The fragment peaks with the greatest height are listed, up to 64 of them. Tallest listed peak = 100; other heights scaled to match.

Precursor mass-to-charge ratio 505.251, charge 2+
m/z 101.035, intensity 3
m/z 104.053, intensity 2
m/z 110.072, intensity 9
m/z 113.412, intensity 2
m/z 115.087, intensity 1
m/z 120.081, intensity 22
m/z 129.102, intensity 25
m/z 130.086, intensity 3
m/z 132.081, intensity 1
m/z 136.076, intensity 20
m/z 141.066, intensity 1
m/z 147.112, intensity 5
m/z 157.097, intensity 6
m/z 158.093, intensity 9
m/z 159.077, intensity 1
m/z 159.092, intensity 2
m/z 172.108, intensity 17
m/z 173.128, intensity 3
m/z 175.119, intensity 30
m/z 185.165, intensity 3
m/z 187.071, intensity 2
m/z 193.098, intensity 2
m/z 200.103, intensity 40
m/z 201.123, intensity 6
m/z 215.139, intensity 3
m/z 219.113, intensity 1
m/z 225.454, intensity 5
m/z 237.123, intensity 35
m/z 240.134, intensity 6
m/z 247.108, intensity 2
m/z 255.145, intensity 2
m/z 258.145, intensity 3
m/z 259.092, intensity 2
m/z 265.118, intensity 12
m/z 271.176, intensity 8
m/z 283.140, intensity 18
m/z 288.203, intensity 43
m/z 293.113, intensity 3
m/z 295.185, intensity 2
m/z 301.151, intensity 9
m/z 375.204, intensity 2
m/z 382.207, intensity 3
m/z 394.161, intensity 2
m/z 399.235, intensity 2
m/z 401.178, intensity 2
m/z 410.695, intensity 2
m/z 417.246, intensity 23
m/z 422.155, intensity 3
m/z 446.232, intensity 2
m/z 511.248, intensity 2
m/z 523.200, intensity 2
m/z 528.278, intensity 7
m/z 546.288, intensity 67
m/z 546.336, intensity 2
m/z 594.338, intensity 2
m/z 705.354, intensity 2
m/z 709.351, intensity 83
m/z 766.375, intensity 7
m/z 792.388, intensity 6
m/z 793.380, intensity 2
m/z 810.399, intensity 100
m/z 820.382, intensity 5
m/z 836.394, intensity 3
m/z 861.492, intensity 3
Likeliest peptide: AQTYELER (leaning, 80%); AQTYEELR (doubtful, 15%)
The order of two neighbouring residues is in doubt.
Observed mass: 1008.487 Da
Interpreted peaks under the best match:
136.076  imm(Y)
158.093  y1-NH3
172.108  a2
175.119  y1
200.103  b2
237.123  internal TY-CO
247.108  internal TY-H2O
265.118  internal TY
283.140  b3-H2O
293.113  internal YE
301.151  b3
394.161  internal TYE
399.235  y3-H2O
417.246  y3
528.278  y4-H2O
546.288  y4
709.351  y5
792.388  y6-H2O
793.380  y6-NH3
810.399  y6

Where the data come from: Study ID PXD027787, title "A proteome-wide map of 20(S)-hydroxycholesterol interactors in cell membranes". The sample was sourced from Mus musculus. Sample details: strain: NIH3T3; material: cell lysate; extract: biotinylated 20(S)-hydroxycholesterol probe pulldown. The digest was prepared with trypsin. Fragmentation was done with HCD.